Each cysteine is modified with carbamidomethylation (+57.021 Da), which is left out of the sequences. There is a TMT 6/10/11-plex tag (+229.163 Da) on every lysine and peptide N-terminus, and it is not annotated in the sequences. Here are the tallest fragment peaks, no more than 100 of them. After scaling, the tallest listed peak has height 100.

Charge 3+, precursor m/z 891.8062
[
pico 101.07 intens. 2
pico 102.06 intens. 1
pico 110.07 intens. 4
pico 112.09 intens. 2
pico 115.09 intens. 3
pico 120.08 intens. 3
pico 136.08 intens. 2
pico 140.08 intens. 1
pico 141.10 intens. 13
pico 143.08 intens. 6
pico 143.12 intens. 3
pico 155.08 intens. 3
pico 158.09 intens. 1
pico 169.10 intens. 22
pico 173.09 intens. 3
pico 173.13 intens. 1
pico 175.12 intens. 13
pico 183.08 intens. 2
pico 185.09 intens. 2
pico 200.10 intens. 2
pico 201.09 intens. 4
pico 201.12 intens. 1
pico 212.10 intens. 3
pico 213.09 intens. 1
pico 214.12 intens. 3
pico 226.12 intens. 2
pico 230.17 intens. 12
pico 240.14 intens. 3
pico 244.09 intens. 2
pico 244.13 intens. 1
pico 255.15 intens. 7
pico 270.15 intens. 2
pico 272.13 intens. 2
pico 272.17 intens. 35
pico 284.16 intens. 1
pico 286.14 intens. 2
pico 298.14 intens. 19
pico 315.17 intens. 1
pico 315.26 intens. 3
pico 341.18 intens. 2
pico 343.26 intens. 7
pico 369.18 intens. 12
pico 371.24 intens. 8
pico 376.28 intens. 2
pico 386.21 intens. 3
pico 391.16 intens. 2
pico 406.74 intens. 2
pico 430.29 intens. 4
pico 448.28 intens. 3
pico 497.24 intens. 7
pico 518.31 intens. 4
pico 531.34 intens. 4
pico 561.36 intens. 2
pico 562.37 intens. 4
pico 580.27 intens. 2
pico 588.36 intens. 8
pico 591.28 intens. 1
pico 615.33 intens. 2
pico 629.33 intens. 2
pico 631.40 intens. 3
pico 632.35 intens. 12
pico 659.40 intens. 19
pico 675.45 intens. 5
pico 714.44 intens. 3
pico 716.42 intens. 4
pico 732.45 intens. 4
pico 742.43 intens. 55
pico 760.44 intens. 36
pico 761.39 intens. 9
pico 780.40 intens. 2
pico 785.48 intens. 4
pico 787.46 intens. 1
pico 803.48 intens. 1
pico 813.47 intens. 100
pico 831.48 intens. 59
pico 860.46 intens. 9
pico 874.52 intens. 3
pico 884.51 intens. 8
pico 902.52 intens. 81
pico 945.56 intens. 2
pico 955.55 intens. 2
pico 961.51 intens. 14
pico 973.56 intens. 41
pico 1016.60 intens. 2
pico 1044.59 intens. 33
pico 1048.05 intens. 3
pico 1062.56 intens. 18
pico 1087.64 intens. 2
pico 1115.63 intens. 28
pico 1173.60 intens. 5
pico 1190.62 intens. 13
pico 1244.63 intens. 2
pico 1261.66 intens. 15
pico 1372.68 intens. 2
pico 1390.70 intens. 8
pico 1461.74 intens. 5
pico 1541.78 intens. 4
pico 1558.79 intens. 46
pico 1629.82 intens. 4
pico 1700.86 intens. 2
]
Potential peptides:
1. ISTGATAAAAAPAEAQTTVENFVPR (confidence 0.99)
Theoretical neutral mass: 2672.3972 Da
Precursor mass error: -0.2 ppm
Backbone bonds with an ion: 24 of 24
Organism: Cupriavidus necator
Observed mass: 2672.397 Da
Residues whose order the peaks leave open: none
Ion assignments: 175.12 y1, 272.17 y2, 371.24 y3, 518.31 y4, 632.35 y5, 761.39 y6, 860.46 y7, 961.51 y8, 1062.56 y9, 1190.62 y10, 1261.66 y11, 1390.70 y12, 1461.74 y13, 1558.79 y14, 1629.82 y15, 1700.86 y16, 343.26 b1, 430.29 b2, 531.34 b3, 588.36 b4, 659.40 b5, 760.44 b6, 831.48 b7, 902.52 b8, 973.56 b9, 1044.59 b10, 1115.63 b11, 158.09 y1-NH3, 255.15 y2-NH3, 615.33 y5-NH3, 1173.60 y10-NH3, 1244.63 y11-NH3, 1372.68 y12-H2O, 1541.78 y14-NH3, 742.43 b6-H2O, 813.47 b7-H2O, 884.51 b8-H2O, 955.55 b9-H2O, 315.26 a1, 631.40 a5, 732.45 a6, 803.48 a7, 874.52 a8, 945.56 a9, 1016.60 a10, 1087.64 a11, 115.09 int. AA-CO, 141.10 int. AP-CO, 143.08 int. AA, 155.08 int. AT-H2O, 169.10 int. AP, 173.09 int. AT, 173.13 int. TV-CO, 183.08 int. AE-H2O, 200.10 int. AQ, 201.09 int. AE, 201.12 int. TV, 214.12 int. AAA, 226.12 int. ATA-H2O, 240.14 int. AAP, 244.09 int. EN, 244.13 int. ATA, 272.13 int. AEA, 298.14 int. PAE, 315.17 int. ATAA, 369.18 int. APAE, 391.16 int. ENF, 497.24 int. PAEAQ, 101.07 immonium Q, 102.06 immonium E, 112.09 immonium R-NH3, 120.08 immonium F, 230.17 cleaved tag

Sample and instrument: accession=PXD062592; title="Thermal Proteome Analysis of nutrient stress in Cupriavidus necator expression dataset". Material from Cupriavidus necator H16 was analysed. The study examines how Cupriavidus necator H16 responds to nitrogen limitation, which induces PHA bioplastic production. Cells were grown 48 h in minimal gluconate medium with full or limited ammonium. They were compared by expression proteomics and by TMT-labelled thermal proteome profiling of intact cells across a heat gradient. Conditions of this sample: strain: H16; material: cells. Digest: trypsin. MS used: Q Exactive. The software merged each recognised isotope cluster into one peak at charge 1.